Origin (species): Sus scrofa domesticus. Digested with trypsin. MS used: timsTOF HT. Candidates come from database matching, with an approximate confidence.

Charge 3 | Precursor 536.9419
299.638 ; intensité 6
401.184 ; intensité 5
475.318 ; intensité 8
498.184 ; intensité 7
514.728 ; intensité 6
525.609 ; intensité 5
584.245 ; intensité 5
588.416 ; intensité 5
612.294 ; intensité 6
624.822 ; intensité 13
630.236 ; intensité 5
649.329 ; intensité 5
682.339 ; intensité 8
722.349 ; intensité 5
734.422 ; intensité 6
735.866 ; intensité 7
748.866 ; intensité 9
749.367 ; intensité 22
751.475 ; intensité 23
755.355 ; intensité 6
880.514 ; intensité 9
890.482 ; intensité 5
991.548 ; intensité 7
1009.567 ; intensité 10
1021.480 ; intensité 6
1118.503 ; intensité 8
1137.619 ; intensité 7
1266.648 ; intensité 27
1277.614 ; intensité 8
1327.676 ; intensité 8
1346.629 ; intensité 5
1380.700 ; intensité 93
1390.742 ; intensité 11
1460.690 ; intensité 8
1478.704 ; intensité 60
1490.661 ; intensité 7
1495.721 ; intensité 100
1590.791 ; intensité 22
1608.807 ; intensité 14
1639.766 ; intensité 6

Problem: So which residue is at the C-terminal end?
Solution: Lysine, symbol K.

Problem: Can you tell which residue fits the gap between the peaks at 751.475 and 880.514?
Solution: gap=129.039; residue=glutamate (E); residue mass=129.043

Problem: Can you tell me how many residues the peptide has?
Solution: 13 residues long.

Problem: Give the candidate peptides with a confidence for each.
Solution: {"IDNEEQEYIKTVK": 0.99}

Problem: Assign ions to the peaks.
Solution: 475.318: y4, 588.416: y5, 624.822: y10-H2O++, 682.339: y11-NH3++, 751.475: y6, 880.514: y7, 991.548: y8-NH3, 1137.619: y9, 1266.648: y10, 1346.629: b11-NH3, 1380.700: y11, 1478.704: y12-NH3, 1495.721: y12, 1608.807: parent

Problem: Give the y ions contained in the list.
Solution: y4, y5, y6, y7, y9, y10, y11 and y12.